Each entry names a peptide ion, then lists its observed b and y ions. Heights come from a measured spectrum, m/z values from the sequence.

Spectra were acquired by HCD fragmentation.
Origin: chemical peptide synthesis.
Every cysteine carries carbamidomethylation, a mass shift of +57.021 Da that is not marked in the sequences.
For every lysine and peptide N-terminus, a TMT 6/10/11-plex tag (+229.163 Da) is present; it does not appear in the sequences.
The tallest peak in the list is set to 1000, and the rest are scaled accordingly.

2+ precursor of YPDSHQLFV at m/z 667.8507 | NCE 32
265.155 (40) <y2>,
393.234 (40) <b1>,
415.206 (190) <b5(2+)>,
479.235 (1000) <b6(2+)>,
535.777 (360) <b7(2+)>,
605.313 (140) <b3>,
609.311 (80) <b8(2+)>,
692.345 (90) <b4>,
730.388 (10) <y6>,
829.404 (150) <b5>,
957.463 (30) <b6>

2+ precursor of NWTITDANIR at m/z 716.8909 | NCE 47
175.119 (910) <y1>,
288.203 (180) <y2>,
344.213 (940) <b1>,
402.246 (50) <y3>,
473.283 (1000) <y4>,
530.292 (360) <b2>,
588.310 (60) <y5>,
631.340 (520) <b3>,
689.358 (60) <y6>,
744.424 (120) <b4>,
802.442 (60) <y7>,
845.472 (40) <b5>,
903.489 (40) <y8>,
960.499 (170) <b6>,
1089.569 (30) <y9>

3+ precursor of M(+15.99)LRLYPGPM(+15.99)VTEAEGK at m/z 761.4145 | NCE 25
323.699 (50) <b3(2+)>,
376.276 (350) <y1>,
377.206 (60) <b1>,
433.297 (1000) <y2>,
461.773 (190) <b5(2+)>,
510.299 (100) <b6(2+)>,
538.810 (130) <b7(2+)>,
562.340 (650) <y3>,
603.815 (180) <y9(2+)>,
633.377 (830) <y4>,
646.391 (50) <b3>,
660.854 (290) <b9(2+)>,
680.853 (830) <y11(2+)>,
710.388 (650) <b10(2+)>,
762.419 (790) <y5>,
825.433 (820) <b12(2+)>,
860.952 (590) <b13(2+)>,
863.467 (620) <y6>,
922.538 (350) <b5>,
925.473 (870) <b14(2+)>,
953.519 (170) <y15(2+)>,
962.536 (160) <y7>,
1076.612 (120) <b7>

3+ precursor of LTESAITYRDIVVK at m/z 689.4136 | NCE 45
343.254 (550) <b1>,
376.276 (1000) <y1>,
444.302 (190) <b2>,
475.344 (610) <y2>,
561.348 (50) <y7(2+)>,
573.345 (360) <b3>,
574.413 (370) <y3>,
611.871 (30) <y8(2+)>,
632.859 (50) <b9(2+)>,
660.377 (680) <b4>,
687.497 (200) <y4>,
690.372 (230) <b10(2+)>,
703.932 (30) <y10(2+)>,
731.414 (920) <b5>,
746.914 (50) <b11(2+)>,
747.448 (50) <y11(2+)>,
796.448 (30) <b12(2+)>,
802.524 (170) <y5>,
844.498 (400) <b6>,
862.493 (50) <y13(2+)>,
945.545 (180) <b7>,
1108.609 (50) <b8>,
1121.688 (20) <y7>,
1379.737 (20) <b10>